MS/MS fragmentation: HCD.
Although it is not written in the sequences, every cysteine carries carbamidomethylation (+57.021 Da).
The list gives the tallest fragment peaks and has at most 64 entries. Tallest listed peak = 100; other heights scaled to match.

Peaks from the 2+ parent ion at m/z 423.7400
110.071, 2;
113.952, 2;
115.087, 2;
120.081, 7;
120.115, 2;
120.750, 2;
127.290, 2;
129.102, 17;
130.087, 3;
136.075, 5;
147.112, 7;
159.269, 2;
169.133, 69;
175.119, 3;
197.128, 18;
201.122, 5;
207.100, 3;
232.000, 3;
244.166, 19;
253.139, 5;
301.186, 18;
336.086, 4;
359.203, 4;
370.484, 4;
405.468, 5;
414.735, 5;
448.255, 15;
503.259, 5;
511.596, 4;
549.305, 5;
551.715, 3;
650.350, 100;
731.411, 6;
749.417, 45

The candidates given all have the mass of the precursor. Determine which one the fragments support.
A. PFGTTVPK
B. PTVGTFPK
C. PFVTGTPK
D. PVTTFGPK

The answer is D.

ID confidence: 99%
Assigned peaks:
147.112 → y1
244.166 → y2
301.186 → y3
448.255 → y4
549.305 → y5
650.350 → y6
749.417 → y7
197.128 → b2
129.102 → y1-H2O
130.087 → y1-NH3
731.411 → y7-H2O
169.133 → a2
414.735 → parent-H2O^2
201.122 → internal-VT
120.081 → imm. F